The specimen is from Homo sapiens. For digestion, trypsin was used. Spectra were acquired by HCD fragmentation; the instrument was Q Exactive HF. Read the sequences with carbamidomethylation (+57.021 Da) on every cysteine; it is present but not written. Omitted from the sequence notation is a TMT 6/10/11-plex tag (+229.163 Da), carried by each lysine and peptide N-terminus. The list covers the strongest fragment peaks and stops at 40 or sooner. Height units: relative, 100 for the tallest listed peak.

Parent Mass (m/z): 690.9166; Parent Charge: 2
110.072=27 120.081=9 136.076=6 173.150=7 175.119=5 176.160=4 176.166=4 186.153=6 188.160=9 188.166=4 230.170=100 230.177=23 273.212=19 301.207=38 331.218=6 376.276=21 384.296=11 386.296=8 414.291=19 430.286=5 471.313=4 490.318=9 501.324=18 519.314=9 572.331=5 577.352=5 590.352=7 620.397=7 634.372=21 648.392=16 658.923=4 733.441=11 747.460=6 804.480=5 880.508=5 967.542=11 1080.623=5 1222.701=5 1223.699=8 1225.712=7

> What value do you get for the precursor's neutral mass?
1379.819 Da = 2 × (m/z − 1.00728).

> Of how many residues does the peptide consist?
It contains 9 residues.

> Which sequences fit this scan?
AISFVGSNK (99%)

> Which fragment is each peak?
120.081	imm. F
230.170	tag ion
273.212	a1
301.207	b1
376.276	y1
386.296	a2
414.291	b2
490.318	y2
501.324	b3
577.352	y3
620.397	a4
634.372	y4
648.392	b4
733.441	y5
747.460	b5
804.480	b6
880.508	y6
967.542	y7
1080.623	y8

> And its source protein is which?
Methylmalonate-semialdehyde/malonate-semialdehyde dehydrogenase [acylating], mitochondrial (ALDH6A1, Q02252), residues 256 to 264.

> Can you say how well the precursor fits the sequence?
We calculate m/z 690.9162, so the error is +0.6 ppm.

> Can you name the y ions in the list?
y1, y2, y3, y4, y5, y6, y7 and y8.